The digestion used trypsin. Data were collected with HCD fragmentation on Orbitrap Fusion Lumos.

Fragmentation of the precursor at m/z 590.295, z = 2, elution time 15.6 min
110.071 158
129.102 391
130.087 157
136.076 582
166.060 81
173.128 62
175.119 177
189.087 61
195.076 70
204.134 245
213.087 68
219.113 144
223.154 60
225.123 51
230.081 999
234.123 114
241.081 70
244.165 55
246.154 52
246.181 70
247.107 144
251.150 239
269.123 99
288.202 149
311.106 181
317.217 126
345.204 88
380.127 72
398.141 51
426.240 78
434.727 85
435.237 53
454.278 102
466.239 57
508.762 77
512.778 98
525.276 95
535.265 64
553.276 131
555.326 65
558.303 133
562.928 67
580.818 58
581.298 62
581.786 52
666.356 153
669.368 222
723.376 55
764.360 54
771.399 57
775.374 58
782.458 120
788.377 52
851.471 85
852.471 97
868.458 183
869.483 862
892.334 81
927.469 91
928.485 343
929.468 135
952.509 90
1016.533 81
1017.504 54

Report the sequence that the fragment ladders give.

The neutral mass of the precursor (m/z 590.295, 2+) is 1178.575 Da.

From a start of water plus a proton (19.018), the y ions read from the C-terminal end:
y2 204.134: +185.116 = a gap that could be G + K
y3 317.217: +113.083 = L/I
y4 454.278: +137.061 = H
y5 555.326: +101.048 = T
y6 669.368: +114.042 = N
y7 782.458: +113.090 = L/I
y8 869.483: +87.025 = S
Step from the last y ion to MH+: 310.10 = a gap that could be M(+15.99) + Y

b series, read from the N-terminus, starting from a proton (1.007):
b2 311.106: +310.099 = a gap that could be M(+15.99) + Y
b3 398.141: +87.035 = S

Reading, N- to C-terminus: [310.099]SLNTHL[185.116] (unresolved stretches are given as masses). L is written for L/I.

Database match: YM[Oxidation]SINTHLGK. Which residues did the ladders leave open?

310.099 Da is YM[Oxidation], whose residues add up to 310.099.
185.116 Da is GK, whose residues add up to 185.116.
Peptide mass: 1178.575 Da (calculated).

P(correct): 0.99
Assigned peaks: 110.07 Imm-H | 129.10 y_1-H2O | 130.09 y_1-NH3 | 136.08 Imm-Y | 204.13 y_2 | 247.11 b_2-CH4SO | 311.11 b_2 | 317.22 y_3 | 380.13 b_3-H2O | 398.14 b_3 | 426.24 y_8-H2O++ | 454.28 y_4 | 466.24 INTH internal | 508.76 y_9++ | 555.33 y_5 | 581.79 precursor-NH3++ | 669.37 y_6 | 782.46 y_7 | 851.47 y_8-H2O | 869.48 y_8